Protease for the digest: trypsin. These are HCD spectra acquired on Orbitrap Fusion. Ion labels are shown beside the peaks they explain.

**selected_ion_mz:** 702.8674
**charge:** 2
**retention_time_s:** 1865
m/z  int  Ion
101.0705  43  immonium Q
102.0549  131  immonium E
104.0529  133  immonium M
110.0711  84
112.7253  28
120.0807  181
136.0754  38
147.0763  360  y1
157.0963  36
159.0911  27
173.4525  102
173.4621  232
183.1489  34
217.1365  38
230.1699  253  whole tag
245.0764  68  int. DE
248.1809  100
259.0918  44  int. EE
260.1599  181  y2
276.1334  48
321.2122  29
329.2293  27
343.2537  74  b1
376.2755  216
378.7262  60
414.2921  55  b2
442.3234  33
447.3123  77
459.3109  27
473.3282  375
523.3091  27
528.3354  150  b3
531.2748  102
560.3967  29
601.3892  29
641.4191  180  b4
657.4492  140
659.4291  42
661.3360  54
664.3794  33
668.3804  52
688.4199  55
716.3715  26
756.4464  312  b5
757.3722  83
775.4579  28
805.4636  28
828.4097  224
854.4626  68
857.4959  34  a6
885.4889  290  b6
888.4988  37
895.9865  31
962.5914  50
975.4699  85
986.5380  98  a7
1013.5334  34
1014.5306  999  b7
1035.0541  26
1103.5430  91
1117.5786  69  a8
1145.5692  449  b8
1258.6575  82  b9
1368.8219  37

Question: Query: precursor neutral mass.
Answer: 1403.720 Da, calculated as (m/z − 1.00728) × 2.

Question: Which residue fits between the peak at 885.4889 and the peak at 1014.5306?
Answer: The step is 129.0417; glutamate (E) has residue mass 129.0426 and matches it.

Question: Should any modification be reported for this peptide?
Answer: Yes, namely a TMT 6/10/11-plex tag on the N-terminus.

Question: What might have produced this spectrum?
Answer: [TMT6plex]-LANIDEEMLQ
Match probability: 99%

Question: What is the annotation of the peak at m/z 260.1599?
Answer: Peak m/z 260.1599 -> y2: the last 2 residues (LQ), charge 1+.

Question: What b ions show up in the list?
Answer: b1, b2, b3, b4, b5, b6, b7, b8 and b9.

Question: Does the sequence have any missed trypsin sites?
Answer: The peptide contains none.